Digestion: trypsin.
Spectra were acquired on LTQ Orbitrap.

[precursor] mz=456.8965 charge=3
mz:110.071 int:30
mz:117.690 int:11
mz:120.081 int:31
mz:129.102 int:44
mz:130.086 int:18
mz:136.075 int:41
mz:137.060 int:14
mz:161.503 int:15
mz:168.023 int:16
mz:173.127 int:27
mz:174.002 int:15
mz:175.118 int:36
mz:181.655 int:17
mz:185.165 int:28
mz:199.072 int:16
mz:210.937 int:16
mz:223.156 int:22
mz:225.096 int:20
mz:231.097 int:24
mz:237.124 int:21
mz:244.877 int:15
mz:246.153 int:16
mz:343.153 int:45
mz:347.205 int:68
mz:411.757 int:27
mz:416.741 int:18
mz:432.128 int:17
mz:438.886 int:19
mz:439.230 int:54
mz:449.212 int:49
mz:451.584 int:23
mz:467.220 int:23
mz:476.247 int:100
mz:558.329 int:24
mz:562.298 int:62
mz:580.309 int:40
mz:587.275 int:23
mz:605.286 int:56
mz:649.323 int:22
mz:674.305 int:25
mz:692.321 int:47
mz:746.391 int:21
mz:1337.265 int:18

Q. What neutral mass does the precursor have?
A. It is 1367.668 Da, since (m/z − 1.00728) × 3 gives that value.

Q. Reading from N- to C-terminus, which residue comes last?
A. Arginine, R.

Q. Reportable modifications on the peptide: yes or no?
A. No reportable modification.

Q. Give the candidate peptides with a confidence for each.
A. ELHSLPSEETAR - confident

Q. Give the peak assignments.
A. {"y1": 175.118, "y2": 246.153, "y3": 347.205, "y4": 476.247, "y5": 605.286, "y6": 692.321, "b4": 467.220, "b5": 580.309, "y5-H2O": 587.275, "y6-H2O": 674.305, "b4-H2O": 449.212, "b5-H2O": 562.298, "b7-H2O": 746.391, "a4": 439.230, "HS internal": 225.096, "ET internal": 231.097, "H immonium": 110.071}

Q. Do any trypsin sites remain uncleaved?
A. There are none.

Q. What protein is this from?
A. COP1-interacting protein 7 (CIP7, O80386), residues 924 to 935 (shared; other genes: 3).